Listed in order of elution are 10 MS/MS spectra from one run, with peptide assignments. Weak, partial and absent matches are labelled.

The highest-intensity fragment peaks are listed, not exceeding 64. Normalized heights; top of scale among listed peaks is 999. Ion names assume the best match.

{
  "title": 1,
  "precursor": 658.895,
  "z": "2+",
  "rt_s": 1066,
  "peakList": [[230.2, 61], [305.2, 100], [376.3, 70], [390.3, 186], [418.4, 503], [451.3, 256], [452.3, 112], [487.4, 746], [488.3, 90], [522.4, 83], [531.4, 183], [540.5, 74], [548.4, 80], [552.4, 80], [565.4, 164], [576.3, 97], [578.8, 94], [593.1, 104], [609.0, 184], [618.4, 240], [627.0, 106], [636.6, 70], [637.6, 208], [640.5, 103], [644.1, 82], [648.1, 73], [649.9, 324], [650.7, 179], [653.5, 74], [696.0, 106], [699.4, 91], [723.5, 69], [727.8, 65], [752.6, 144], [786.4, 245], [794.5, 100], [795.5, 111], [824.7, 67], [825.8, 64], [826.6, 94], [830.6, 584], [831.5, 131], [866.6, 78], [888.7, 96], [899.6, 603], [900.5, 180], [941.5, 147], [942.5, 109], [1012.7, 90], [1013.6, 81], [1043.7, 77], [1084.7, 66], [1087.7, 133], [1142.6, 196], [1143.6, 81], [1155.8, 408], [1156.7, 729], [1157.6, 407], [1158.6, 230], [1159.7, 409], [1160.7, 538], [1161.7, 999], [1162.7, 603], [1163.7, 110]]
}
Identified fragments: 390.3 is a1; 418.4 is b1; 531.4 is b2; 576.3 is y5; 649.9 is p-H2O(2+); 723.5 is b4-H2O; 786.4 is y7; 899.6 is y8; 900.5 is y8 isotope; 1142.6 is b8; 1143.6 is b8 isotope
Suggested sequence: [TMTpro]-ILPLNSAER (more likely than not)
Observed mass: 1315.775 Da

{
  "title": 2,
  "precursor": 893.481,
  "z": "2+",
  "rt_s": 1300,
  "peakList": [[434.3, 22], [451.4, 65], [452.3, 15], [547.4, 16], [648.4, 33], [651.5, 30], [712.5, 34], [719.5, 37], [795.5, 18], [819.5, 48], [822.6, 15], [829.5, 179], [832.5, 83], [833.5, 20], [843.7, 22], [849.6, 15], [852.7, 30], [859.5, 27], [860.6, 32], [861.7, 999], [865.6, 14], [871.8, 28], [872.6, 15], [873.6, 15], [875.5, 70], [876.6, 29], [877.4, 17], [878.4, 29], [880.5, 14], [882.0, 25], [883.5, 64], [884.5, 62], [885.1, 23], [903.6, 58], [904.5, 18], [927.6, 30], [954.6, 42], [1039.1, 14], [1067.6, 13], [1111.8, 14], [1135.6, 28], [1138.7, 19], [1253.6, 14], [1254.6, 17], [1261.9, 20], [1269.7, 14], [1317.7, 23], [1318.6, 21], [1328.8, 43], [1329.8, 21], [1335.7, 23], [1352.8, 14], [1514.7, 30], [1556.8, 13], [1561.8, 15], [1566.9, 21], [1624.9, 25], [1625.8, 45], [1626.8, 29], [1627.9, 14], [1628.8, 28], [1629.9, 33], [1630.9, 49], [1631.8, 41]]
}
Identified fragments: none
Suggested sequence: unknown
Observed mass: 1784.947 Da

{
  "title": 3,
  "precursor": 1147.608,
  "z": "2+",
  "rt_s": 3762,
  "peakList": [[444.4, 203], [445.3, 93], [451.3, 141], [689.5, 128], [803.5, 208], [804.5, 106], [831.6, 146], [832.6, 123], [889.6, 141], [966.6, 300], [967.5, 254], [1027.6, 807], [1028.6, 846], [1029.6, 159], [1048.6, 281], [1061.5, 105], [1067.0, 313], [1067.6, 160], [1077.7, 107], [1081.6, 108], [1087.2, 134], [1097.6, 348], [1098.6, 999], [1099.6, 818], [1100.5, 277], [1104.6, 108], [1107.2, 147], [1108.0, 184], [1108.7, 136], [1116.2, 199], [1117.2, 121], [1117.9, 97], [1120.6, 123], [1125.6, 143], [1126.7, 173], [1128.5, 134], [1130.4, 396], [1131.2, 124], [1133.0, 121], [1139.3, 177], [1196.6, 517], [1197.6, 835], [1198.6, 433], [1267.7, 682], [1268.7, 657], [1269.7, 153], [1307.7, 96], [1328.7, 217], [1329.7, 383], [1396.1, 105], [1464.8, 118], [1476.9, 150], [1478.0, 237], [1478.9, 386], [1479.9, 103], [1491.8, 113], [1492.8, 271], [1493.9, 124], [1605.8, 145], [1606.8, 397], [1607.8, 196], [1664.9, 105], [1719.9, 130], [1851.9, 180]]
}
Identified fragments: none
Suggested sequence: unknown
Observed mass: 2293.201 Da

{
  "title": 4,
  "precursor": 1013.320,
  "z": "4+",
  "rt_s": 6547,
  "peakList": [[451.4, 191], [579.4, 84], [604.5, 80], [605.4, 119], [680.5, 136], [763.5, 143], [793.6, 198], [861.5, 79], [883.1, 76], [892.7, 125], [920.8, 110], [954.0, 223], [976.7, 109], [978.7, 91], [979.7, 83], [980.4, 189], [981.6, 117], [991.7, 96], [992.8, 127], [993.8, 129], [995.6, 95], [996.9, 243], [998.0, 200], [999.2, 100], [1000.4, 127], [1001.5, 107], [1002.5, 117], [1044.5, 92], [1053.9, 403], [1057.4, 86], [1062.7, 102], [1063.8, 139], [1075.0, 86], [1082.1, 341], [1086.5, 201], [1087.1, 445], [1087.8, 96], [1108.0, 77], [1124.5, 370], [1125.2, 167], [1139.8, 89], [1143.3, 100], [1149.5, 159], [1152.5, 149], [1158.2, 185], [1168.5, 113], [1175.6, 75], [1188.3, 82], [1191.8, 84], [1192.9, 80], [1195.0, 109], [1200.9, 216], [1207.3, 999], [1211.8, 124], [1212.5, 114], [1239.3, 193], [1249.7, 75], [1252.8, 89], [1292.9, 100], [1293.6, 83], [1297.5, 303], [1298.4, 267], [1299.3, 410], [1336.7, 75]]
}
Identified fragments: none
Suggested sequence: none found
Observed mass: 4049.251 Da

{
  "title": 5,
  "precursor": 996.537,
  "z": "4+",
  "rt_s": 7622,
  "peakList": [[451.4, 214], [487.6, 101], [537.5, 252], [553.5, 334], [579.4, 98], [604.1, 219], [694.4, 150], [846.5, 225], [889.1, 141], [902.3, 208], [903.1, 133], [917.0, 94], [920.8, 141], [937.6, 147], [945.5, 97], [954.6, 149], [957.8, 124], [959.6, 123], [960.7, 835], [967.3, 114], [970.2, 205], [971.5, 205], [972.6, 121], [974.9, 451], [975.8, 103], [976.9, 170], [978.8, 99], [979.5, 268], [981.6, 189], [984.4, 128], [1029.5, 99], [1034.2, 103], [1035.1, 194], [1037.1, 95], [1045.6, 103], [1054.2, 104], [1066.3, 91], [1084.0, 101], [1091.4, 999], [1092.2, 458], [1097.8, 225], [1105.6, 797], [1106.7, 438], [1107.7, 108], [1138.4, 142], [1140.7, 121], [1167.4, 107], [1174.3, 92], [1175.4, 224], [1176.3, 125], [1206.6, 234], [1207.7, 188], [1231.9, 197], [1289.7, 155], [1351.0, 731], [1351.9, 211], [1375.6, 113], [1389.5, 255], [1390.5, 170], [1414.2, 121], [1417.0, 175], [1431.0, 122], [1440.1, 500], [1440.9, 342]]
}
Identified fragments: none
Suggested sequence: unknown
Observed mass: 3982.119 Da

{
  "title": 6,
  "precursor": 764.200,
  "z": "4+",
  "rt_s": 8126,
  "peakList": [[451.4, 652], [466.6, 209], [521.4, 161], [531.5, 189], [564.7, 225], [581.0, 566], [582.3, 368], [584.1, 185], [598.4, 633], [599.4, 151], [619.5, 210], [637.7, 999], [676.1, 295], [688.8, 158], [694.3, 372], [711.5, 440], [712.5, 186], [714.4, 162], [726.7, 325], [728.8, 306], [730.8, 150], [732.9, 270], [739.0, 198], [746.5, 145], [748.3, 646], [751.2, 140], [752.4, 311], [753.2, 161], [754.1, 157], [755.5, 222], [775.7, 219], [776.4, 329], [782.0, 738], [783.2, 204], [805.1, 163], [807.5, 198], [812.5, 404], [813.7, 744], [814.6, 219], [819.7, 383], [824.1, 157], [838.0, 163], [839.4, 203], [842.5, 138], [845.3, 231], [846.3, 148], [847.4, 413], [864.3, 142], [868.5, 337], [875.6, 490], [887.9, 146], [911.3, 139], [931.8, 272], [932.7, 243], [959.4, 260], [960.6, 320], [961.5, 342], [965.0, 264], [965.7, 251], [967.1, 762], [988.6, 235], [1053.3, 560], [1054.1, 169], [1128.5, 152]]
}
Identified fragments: none
Suggested sequence: no reliable match
Observed mass: 3052.771 Da

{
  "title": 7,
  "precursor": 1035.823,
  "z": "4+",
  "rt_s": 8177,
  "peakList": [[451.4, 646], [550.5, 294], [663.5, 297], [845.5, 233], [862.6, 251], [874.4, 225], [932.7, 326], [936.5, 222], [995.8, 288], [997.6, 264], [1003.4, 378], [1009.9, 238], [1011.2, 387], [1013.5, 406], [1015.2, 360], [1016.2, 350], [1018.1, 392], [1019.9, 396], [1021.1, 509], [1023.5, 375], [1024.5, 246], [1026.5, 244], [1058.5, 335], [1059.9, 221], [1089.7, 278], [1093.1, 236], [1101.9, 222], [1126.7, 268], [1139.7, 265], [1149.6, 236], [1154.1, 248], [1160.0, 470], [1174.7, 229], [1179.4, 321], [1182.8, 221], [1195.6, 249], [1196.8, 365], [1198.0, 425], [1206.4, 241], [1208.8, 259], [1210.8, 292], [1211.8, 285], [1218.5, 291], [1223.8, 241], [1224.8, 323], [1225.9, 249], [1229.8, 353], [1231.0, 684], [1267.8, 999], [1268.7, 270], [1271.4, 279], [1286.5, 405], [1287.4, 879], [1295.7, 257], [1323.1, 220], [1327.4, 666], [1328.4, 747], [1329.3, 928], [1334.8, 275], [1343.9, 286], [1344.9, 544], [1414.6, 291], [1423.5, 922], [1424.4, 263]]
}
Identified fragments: none
Suggested sequence: no reliable match
Observed mass: 4139.263 Da

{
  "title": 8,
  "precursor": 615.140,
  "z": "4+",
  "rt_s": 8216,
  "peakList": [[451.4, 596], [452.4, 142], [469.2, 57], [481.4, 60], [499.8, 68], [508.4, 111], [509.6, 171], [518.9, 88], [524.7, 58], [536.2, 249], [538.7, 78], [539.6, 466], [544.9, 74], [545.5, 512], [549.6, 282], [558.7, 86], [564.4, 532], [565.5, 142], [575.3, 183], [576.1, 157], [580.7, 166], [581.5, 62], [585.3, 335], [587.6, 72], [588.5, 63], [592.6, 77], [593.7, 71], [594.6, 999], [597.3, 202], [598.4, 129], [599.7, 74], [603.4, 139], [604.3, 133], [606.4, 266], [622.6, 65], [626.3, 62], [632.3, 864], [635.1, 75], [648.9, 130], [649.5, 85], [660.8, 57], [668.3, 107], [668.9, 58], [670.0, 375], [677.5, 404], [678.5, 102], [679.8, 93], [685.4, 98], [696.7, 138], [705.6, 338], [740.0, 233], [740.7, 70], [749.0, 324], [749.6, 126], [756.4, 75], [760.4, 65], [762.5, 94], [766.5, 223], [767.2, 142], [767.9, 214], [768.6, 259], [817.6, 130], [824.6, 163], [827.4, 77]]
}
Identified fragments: 451.4 is y1; 452.4 is y1 isotope; 518.9 is b4(2+); 545.5 is b9(3+); 564.4 is y2; 565.5 is y2 isotope; 594.6 is b10(3+); 632.3 is b11(3+); 648.9 is b6(2+); 670.0 is b12(3+); 677.5 is y3; 678.5 is y3 isotope; 705.6 is b7(2+); 749.0 is b8(2+); 817.6 is b9(2+); 824.6 is y4
Suggested sequence: [TMTpro]-EGLK[TMTpro]LFISHFLLK[TMTpro] (almost certain)
Modifications: a TMTpro tag on the N-terminus, a TMTpro tag on K4 and a TMTpro tag on K13 | Calculated monoisotopic mass: 2456.5341 Da | Observed mass: 2456.531 Da

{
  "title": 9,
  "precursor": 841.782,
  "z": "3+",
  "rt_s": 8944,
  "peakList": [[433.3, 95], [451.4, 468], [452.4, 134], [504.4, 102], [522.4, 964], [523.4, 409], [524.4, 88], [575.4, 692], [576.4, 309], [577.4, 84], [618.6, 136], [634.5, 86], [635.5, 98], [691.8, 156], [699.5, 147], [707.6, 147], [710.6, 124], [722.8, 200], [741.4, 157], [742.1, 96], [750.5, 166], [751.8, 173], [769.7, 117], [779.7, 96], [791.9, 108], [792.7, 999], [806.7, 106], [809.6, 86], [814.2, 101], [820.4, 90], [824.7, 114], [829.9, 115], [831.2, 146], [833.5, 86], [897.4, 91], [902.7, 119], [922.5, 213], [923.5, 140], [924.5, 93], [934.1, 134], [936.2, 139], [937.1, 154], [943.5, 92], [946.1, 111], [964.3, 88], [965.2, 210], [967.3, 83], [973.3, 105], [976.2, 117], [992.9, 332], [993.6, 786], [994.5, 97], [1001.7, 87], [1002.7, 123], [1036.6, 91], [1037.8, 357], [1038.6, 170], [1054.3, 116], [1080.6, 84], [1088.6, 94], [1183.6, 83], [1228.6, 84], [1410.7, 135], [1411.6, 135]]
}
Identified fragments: none
Suggested sequence: unidentified
Observed mass: 2522.324 Da

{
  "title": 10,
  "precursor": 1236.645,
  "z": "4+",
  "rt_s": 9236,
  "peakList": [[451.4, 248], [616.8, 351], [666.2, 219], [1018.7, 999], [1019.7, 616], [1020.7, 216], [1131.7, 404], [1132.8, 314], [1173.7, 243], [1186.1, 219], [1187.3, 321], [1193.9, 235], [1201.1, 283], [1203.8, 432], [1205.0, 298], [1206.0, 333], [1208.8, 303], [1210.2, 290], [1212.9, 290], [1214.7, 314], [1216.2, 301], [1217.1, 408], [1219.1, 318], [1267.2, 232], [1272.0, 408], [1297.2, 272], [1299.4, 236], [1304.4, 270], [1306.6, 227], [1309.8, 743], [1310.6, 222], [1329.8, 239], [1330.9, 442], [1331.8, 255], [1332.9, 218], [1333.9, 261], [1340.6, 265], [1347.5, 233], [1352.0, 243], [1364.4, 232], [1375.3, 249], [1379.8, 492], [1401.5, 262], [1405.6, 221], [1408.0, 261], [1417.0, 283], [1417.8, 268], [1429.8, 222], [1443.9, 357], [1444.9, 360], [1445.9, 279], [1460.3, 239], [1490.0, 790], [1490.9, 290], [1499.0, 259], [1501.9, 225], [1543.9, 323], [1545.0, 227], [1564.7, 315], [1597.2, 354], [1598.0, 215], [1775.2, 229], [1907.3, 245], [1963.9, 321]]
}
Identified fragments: none
Suggested sequence: unidentified
Observed mass: 4942.551 Da

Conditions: organism=Homo sapiens. Enzymatic digestion was performed using trypsin. Fragmentation by CID; spectra measured on Orbitrap Fusion Lumos. MS2 resolution: low (0.5 m/z tolerance).